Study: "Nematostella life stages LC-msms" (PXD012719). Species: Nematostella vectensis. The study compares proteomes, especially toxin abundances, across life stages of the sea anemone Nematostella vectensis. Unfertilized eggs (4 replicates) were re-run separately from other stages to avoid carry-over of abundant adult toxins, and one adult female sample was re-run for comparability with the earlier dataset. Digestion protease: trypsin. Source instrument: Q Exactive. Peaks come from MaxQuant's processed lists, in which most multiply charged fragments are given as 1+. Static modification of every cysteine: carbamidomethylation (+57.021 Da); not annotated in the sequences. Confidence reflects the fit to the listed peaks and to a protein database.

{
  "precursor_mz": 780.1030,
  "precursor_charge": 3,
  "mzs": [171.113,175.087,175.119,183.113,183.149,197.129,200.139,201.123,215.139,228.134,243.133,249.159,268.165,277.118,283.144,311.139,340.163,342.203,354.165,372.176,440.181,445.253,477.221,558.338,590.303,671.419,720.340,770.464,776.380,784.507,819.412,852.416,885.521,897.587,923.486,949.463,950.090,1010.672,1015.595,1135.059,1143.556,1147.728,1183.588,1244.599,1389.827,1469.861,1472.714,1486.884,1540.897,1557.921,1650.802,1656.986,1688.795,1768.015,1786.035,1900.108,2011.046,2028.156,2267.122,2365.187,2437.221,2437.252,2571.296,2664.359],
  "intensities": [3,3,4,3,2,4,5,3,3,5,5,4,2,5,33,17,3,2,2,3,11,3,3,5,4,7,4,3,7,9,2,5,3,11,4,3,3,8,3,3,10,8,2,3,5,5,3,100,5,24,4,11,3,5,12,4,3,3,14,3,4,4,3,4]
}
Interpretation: YFELEVAPGGQHLLLLLNGVR [0.99]
Modified residues: none | Formula: C109H172N28O29 | Theoretical neutral mass: 2337.2845 Da | Backbone bonds with an ion: 15 of 20 | Protein's organism: Nematostella vectensis | Precursor neutral mass: 2337.287 Da | Residues whose order the peaks leave open: Y1-F2, G9-Q11, N18-V20
Fragment ions: 171.113 int. VA, 175.119 y_1, 200.139 int. LN-CO, 215.139 int. EL-CO, 228.134 int. LN, 243.133 int. EL, 268.165 int. VAP, 277.118 int. FE, 283.144 a_2, 311.139 b_2, 340.163 int. PGGQ, 342.203 int. LEV, 354.165 int. ELE-H2O, 372.176 int. ELE, 440.181 b_3, 445.253 y_4, 477.221 int. PGGQH, 558.338 y_5, 590.303 int. PGGQHL, 671.419 y_6, 784.507 y_7, 852.416 b_7, 897.587 y_8, 949.463 b_8, 1010.672 y_9, 1147.728 y_10, 1389.827 y_13, 1469.861 y_14-NH3, 1486.884 y_14, 1540.897 y_15-NH3, 1557.921 y_15, 1656.986 y_16, 1768.015 y_17-H2O, 1786.035 y_17, 2028.156 y_19